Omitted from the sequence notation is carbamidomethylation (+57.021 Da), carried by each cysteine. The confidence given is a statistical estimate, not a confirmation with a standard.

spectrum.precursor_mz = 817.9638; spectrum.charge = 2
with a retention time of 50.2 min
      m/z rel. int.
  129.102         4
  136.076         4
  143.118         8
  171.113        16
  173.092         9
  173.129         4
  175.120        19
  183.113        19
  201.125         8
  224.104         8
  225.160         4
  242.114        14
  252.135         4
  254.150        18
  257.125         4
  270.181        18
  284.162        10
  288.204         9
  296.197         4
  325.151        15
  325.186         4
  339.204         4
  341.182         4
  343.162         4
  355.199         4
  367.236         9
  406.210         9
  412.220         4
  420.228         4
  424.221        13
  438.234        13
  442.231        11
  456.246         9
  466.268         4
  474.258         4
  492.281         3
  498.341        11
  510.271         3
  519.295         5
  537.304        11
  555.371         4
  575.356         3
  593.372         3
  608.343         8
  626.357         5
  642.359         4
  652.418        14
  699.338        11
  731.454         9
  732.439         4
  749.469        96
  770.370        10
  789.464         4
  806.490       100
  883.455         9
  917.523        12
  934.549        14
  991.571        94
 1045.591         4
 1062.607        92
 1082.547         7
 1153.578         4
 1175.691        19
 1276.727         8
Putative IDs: {"VTASTIAGQGPPGPILR": "near certain, 99%"}
Modified residues: none; Calculated mass: 1633.9152 Da; Backbone bonds with an ion: 11 of 16; Protein: Interleukin-27 receptor subunit alpha (IL27RA, Q6UWB1); Species: Homo sapiens; Order not shown by the fragments: V1-T2, A3-T5, P12-G13, P14-I15
Identified fragments:
- y1 +R, 175.120
- y2 +L, 288.204
- y4 +PI, 498.341
- y6 +PG, 652.418
- y7 +P, 749.469
- y8 +G, 806.490
- y9 +Q, 934.549
- y10 +G, 991.571
- y11 +A, 1062.607
- y12 +I, 1175.691
- b2 +VT, 201.125
- y7-NH3, 732.439
- y8-NH3, 789.464
- y9-NH3, 917.523
- y11-NH3, 1045.591
- b2-H2O, 183.113
- b3-H2O, 254.150
- b4-H2O, 341.182
- b5-H2O, 442.231
- b7-H2O, 626.357
- a2, 173.129
- internal TA, 173.092
- internal GPP, 252.135
- internal AGQ, 257.125
- internal PPGPIL, 575.356

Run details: The analysed material came from Homo sapiens. Fragmentation type: HCD.